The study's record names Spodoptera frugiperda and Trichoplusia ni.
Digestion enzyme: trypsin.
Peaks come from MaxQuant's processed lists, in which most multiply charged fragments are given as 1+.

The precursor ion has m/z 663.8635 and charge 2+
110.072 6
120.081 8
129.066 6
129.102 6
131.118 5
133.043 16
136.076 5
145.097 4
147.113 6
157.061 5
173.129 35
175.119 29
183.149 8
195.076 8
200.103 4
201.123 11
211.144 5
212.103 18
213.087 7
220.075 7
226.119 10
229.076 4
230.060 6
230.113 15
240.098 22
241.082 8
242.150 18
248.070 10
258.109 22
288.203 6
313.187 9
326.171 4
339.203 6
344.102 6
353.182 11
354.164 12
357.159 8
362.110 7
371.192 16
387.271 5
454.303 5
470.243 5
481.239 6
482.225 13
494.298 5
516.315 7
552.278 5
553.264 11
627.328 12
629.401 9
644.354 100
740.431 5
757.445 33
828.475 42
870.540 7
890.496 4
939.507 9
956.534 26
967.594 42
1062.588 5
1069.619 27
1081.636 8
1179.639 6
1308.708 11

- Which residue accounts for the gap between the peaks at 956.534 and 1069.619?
  The distance between the peaks is 113.085, which fits the residue mass of leucine or isoleucine (L/I), 113.084.

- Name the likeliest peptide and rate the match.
  QELQAIPQMLR - very high, 99%

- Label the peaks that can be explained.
  175.119: y1
183.149: internal IP-CO
200.103: internal QA
211.144: internal IP
226.119: internal PQ
230.113: a2
240.098: b2-H2O
241.082: b2-NH3
242.150: internal LQ
258.109: b2
288.203: y2
313.187: internal LQA
339.203: internal IPQ
353.182: b3-H2O
354.164: b3-NH3
357.159: internal PQM
371.192: b3
470.243: internal IPQM
481.239: b4-H2O
482.225: b4-NH3
552.278: b5-H2O
553.264: b5-NH3
627.328: y5-NH3
644.354: y5
757.445: y6
828.475: y7
939.507: y8-NH3
956.534: y8
1069.619: y9

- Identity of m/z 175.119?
  The signal at m/z 175.119 corresponds to y1, namely the last residue (R), charge 1+.

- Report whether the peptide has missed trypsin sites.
  It has none.